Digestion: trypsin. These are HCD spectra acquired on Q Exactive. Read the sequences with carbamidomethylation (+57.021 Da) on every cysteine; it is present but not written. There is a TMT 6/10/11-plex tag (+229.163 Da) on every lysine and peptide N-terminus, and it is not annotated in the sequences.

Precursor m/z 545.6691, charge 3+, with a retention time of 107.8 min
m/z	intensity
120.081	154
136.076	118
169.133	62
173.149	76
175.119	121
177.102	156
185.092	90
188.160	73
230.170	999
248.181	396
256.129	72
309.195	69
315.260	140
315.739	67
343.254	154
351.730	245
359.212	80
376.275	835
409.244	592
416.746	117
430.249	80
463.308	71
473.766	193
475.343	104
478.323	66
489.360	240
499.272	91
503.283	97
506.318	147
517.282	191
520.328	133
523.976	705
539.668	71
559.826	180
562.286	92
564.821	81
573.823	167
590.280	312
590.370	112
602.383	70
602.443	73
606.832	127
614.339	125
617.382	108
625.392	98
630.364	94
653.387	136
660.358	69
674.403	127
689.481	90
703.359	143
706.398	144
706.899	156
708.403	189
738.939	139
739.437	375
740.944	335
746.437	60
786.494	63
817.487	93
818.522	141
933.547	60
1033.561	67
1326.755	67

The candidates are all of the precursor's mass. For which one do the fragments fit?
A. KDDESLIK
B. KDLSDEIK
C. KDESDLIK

A: KDDESLIK. Count of matched b and y ions: 14 for A, 6 for B and 9 for C.

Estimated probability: 99%
Fragment annotation:
m/z 230.17: tag ion
m/z 351.73: b(2)++
m/z 376.28: y(1)
m/z 409.24: b(3)++
m/z 473.77: b(4)++
m/z 489.36: y(2)
m/z 517.28: b(5)++
m/z 539.67: precursor-H2O+++
m/z 564.82: b(6)-H2O++
m/z 573.82: b(6)++
m/z 602.44: y(3)
m/z 630.36: b(7)++
m/z 689.48: y(4)
m/z 817.49: b(3)
m/z 818.52: y(5)
m/z 933.55: y(6)
m/z 1033.56: b(5)